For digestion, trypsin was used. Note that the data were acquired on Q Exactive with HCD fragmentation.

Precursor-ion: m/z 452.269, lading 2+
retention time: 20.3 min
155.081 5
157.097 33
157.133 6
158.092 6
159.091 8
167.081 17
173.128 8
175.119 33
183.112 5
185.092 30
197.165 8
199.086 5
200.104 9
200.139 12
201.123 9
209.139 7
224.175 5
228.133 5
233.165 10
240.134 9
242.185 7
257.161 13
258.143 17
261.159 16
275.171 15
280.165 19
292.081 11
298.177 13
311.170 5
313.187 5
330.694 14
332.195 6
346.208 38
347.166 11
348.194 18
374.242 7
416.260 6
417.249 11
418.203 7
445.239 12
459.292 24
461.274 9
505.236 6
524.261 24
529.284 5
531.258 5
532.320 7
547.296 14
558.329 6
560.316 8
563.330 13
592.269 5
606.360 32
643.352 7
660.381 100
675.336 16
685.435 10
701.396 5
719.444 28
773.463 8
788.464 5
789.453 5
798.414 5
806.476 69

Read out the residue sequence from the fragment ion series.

The neutral mass calculated from the precursor m/z 452.269 and charge 2+ is 902.523 Da.

y series read C-terminus first; origin at water plus a proton (19.018):
y2 275.171: +256.153 = a gap consistent with K + Q
y3 346.208: +71.037 = A
y4 459.292: +113.084 = L/I
y5 606.360: +147.068 = F
y6 719.444: +113.084 = L/I
y7 806.476: +87.032 = S
Gap from the last y ion to MH+: 97.05 = P

Start at 1.007 (a proton) and follow the b series from the N-terminus:
b2 185.092: +184.085 = a gap consistent with P + S
b3 298.177: +113.085 = L/I
b4 445.239: +147.062 = F
b5 558.329: +113.090 = L/I
From the last b ion to the whole peptide (MH+ - H2O): 327.19 = a gap (residues unknown)

Putting the steps together: PSLFLA<gap 256.153>. This is not a full sequence. Any L could be I.

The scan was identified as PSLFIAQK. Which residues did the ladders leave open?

QK accounts for the 256.153 gap (calc. 256.154).
Calculated mass 902.523 Da; observed 902.523 Da.

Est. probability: 99%
Labelled peaks: 806.476 is y7+, 346.208 is y3+, 157.097 is a2+, 606.360 is y5+, 185.092 is b2+, 719.444 is y6+, 459.292 is y4+, 280.165 is b3-H2O+, 348.194 is internal SLF, 258.143 is y2-NH3+, 167.081 is b2-H2O+, 261.159 is internal LF, 275.171 is y2+, 257.161 is y2-H2O+, 298.177 is b3+, 445.239 is b4+, 417.249 is a4+, 233.165 is internal LF-CO, 201.123 is internal SL, 461.274 is internal SLFI, 200.104 is internal AQ, 173.128 is internal SL-CO, 374.242 is internal LFI, 332.195 is internal FIA, 558.329 is b5+, 789.453 is y7-NH3+, 313.187 is internal IAQ, 788.464 is y7-H2O+, 183.112 is internal SL-H2O